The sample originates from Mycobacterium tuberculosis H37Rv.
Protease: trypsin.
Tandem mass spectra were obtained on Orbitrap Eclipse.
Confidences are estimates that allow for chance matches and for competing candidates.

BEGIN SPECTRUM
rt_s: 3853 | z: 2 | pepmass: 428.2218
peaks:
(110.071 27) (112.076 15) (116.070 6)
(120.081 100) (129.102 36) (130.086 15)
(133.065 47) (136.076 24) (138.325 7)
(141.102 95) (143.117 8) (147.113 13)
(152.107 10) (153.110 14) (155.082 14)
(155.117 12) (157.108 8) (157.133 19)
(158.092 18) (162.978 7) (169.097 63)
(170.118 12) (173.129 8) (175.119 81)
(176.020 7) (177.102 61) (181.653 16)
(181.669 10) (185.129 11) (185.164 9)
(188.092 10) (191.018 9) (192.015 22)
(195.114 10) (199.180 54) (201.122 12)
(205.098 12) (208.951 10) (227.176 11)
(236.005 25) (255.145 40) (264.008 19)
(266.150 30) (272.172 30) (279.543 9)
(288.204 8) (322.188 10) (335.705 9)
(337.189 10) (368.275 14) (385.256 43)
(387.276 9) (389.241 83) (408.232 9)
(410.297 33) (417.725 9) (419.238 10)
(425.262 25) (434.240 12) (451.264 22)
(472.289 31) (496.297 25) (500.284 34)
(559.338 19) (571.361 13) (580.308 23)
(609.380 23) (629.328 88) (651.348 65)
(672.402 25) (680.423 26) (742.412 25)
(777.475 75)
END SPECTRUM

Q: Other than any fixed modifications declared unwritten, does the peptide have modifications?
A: No, none.

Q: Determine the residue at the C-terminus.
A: It is arginine (R).

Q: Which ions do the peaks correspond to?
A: 120.081 = Imm-F, 175.119 = y1, 651.348 = y5, 177.102 = a2, 136.076 = Imm-Y, 580.308 = y4, 451.264 = y3, 158.092 = y1-NH3, 434.240 = y3-NH3, 205.098 = b2, 157.108 = y1-H2O

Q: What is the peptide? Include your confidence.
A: GFAELYR 90%

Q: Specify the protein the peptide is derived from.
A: histidine kinase (phoR, P71815), residues 270 to 276.

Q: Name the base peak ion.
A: The peak at m/z 120.081 is Imm-F: the immonium ion of phenylalanine.